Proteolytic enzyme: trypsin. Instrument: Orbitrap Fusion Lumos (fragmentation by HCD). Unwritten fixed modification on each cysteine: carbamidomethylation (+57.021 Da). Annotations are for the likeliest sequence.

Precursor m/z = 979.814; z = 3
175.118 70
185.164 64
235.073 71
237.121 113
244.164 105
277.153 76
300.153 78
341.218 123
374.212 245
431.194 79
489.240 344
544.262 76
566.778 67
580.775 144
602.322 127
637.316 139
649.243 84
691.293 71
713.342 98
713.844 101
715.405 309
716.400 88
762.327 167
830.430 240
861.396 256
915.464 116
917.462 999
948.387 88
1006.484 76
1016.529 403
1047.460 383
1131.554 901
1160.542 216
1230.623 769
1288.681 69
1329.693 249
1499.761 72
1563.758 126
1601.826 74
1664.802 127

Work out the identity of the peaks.
y1 +R 175.12, y3 +QA 374.21, y4 +D 489.24, y5 +L 602.32, y6 +L 715.41, y7 +D 830.43, y8 +S 917.46, y9 +V 1016.53, y10 +D 1131.55, y11 +V 1230.62, y12 +V 1329.69, y14 +SM(ox) 1563.76, y15 +T 1664.80, b5 544.26, b6 +M(ox) 691.29, b7 +A 762.33, b8 +V 861.40, b10 +AD 1047.46, b11 +I 1160.54, y14-64 1499.76, a2 185.16, internal SM(ox) 235.07, internal ADI 300.15

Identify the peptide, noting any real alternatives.
#1 VLDDTM(ox)AVADILTSM(ox)VVDVSDLLDQAR (0.99)

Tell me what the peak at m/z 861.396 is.
That's b8 at m/z 861.396, in other words the first 8 residues (VLDDTMAV), charge 1+.

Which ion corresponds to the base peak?
The m/z 917.462 peak is y8, meaning the last 8 residues (SDLLDQAR), charge 1+.